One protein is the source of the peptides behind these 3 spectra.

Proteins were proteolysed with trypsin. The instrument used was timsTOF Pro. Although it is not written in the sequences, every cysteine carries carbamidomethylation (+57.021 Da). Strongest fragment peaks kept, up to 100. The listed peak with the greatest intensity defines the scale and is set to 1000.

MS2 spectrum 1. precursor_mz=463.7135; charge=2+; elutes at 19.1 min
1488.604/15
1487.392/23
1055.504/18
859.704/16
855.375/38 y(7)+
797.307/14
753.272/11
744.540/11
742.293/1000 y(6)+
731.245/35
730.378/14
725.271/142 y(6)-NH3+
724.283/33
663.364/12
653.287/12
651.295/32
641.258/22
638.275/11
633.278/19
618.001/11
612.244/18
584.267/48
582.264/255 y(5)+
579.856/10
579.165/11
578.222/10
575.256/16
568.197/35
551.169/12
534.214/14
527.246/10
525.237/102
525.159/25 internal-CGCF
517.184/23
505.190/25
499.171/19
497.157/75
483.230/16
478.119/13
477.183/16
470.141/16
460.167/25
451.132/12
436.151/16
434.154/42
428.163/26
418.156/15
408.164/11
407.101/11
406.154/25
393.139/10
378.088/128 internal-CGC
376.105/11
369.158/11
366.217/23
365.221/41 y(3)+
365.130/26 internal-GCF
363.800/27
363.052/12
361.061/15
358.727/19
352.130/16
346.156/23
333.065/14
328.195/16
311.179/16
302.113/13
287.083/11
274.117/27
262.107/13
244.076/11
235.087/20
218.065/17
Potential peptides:
#1 AICGCFAK - 95%

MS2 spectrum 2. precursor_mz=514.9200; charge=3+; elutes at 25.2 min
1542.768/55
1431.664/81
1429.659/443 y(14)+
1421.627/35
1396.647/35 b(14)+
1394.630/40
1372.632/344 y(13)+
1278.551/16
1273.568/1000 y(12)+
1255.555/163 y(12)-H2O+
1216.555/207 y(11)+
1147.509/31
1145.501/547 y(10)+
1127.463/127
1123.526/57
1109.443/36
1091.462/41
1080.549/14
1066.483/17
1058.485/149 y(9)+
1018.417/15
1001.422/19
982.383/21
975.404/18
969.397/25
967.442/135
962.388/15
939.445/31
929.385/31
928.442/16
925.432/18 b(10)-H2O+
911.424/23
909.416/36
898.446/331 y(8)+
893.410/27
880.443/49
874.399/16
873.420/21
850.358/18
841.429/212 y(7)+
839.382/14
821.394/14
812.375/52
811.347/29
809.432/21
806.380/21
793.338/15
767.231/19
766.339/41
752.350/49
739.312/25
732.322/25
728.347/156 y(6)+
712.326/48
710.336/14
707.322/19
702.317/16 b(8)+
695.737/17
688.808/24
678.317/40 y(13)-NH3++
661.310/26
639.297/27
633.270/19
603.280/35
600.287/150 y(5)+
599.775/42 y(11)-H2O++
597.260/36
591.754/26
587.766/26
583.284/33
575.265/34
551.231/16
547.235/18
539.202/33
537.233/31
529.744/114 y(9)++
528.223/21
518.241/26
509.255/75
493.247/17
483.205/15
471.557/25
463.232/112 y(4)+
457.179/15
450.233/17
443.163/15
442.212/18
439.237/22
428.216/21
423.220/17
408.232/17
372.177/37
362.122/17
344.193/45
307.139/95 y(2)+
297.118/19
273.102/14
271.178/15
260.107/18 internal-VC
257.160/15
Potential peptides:
#1 LGVGASCGIQHGVCK - 99%

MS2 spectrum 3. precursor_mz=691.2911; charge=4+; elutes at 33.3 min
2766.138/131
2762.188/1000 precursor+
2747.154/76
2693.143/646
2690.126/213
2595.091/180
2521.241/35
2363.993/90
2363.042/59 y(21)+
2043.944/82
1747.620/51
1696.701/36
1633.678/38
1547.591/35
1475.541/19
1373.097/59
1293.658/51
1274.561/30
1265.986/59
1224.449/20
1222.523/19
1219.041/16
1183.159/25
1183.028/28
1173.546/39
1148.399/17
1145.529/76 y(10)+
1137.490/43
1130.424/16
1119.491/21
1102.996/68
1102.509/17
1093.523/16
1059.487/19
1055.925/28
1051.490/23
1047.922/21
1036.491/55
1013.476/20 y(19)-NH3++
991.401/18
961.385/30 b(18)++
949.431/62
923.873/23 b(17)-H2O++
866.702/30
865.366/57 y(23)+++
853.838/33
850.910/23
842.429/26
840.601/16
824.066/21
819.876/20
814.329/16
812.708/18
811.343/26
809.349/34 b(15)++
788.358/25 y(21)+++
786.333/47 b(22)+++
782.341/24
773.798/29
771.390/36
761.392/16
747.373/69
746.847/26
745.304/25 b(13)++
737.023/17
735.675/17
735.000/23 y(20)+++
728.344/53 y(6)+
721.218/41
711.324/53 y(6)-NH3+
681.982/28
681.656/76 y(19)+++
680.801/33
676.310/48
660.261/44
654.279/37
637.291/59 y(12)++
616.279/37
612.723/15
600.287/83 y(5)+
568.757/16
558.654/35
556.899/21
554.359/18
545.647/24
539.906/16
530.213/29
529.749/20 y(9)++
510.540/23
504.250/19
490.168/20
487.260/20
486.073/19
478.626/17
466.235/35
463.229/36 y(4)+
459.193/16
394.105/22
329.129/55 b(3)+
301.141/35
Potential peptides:
#1 APCACCPSCRLGVGASCGIQHGVCK - 99%

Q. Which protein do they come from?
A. Putative keratin-associated protein (A0A8K1W198).

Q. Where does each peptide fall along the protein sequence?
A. AICGCFAK (125-132), APCACCPSCRLGVGASCGIQHGVCK (206-230), LGVGASCGIQHGVCK (216-230).

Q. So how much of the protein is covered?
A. The coverage comes to 33 of 633 residues, or 5%.